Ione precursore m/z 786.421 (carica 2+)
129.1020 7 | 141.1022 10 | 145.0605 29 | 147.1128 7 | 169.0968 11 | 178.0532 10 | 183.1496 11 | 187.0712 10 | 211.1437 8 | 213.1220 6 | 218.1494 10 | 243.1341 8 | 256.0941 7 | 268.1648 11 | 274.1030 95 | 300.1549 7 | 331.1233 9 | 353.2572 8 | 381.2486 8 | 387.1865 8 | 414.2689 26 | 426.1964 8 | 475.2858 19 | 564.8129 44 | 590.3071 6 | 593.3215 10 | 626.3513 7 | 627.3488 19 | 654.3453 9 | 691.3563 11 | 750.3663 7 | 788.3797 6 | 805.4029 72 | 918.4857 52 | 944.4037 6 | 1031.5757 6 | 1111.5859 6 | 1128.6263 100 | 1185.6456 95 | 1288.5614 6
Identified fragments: 129.1020 [y1-18] | 145.0605 [b2] | 147.1128 [y1] | 183.1496 [internal-PL-28] | 187.0712 [internal-GE] | 211.1437 [internal-PL] | 243.1341 [internal-EL] | 256.0941 [b3-18] | 268.1648 [internal-LGP] | 274.1030 [b3] | 300.1549 [internal-GEL] | 331.1233 [internal-NTD] | 381.2486 [internal-LGPL] | 387.1865 [b4] | 426.1964 [b5-18] | 475.2858 [y4] | 564.8129 [y10^2+] | 590.3071 [y5] | 593.3215 [y11^2+] | 626.3513 [a7] | 654.3453 [b7] | 691.3563 [y6] | 788.3797 [y7-17] | 805.4029 [y7] | 918.4857 [y8] | 1031.5757 [y9] | 1111.5859 [y10-17] | 1128.6263 [y10] | 1185.6456 [y11]
Peptide call: SGELGPLINTDQTVK
ID confidence: 0.99
Molecular formula: C67H114N18O25; Calculated mass: 1570.8203 Da; Share of listed intensity explained: 85%; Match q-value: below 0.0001; Species: Amycolatopsis mediterranei; Neutral mass: 1570.827 Da; Stretches of unproven order: S1-G2, Q12-V14

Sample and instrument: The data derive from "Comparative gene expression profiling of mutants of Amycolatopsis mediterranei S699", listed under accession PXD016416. This sample is of Amycolatopsis mediterranei S699 origin. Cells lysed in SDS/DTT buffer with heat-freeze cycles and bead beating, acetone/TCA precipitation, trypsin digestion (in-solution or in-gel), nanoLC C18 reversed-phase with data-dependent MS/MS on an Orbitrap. Digestion protease: trypsin. Acquired on Q Exactive.